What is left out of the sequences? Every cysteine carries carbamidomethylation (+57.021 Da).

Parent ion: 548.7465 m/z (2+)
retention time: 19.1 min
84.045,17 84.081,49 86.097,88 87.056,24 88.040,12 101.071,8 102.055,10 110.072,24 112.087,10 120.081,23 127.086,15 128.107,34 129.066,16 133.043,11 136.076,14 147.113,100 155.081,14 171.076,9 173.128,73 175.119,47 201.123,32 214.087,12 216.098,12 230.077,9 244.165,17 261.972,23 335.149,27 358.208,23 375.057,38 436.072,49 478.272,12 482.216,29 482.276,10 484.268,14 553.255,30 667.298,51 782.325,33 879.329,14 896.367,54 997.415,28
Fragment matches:
175.119,y1 +R
335.149,y2 +C
482.216,y3 +F
553.255,y4 +A
667.298,y5 +N
782.325,y6 +D
896.367,y7 +N
997.415,y8 +T
201.123,b2 +VT
173.128,a2
87.056,imm. N
88.040,imm. D
112.087,imm. R-NH3
120.081,imm. F
133.043,imm. C(cam)
ID: VTNDNAFCR 0.99
PTMs: only the fixed ones
Intensity explained: 43%
Cleavages seen: 8 of 8
Neutral mass: 1095.478 Da
Stretches of unproven order: none

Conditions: Sample: Canis lupus familiaris. The study asks how in vitro aging (serial passaging) of canine adipose-derived mesenchymal stem cells changes their gene expression and secretome. Conditioned serum-free medium was collected from cells of six donors at passages 3 and 6 and analysed by LC-MS/MS proteomics. Recorded for this sample: strain: adipose-derived mesenchymal stem cells; material: secretome (conditioned culture medium); health: healthy donor; medium: serum-free DMEM low glucose, 48 h; extract: TCA/deoxycholate protein precipitation, trypsin digest. Enzyme used for proteolysis: trypsin. Measured on Q Exactive Plus.